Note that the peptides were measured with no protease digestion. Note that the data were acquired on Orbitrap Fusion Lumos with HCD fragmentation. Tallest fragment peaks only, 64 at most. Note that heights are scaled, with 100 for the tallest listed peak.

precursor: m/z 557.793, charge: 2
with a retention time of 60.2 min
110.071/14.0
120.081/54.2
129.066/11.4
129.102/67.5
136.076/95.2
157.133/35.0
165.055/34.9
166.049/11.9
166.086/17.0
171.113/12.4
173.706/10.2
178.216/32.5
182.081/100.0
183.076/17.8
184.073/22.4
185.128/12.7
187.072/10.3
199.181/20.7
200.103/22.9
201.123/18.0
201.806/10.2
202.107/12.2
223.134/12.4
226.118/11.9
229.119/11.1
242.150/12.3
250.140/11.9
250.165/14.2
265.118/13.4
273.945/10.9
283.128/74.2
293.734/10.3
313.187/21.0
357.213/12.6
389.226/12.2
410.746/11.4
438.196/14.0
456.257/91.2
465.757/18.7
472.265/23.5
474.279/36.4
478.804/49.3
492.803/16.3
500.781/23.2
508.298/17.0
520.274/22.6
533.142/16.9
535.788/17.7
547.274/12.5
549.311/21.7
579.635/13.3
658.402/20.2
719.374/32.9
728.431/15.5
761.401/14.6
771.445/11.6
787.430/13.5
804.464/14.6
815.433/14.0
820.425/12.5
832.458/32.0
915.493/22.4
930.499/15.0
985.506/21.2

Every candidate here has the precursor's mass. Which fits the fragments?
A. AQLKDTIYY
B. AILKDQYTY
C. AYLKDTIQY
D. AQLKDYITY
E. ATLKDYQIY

D
Matched b and y ions: 4 for A, 4 for B, 1 for C, 6 for D and 2 for E.

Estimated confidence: firm
Fragment assignments:
imm Y 136.076
y1+ 182.081
b2-NH3+ 183.076
b2+ 200.103
y2-H2O+ 265.118
y2+ 283.128
b3+ 313.187
internal LKD 357.213
internal LKDY 520.274
b6+ 719.374
a7+ 804.464
b7-NH3+ 815.433
b7+ 832.458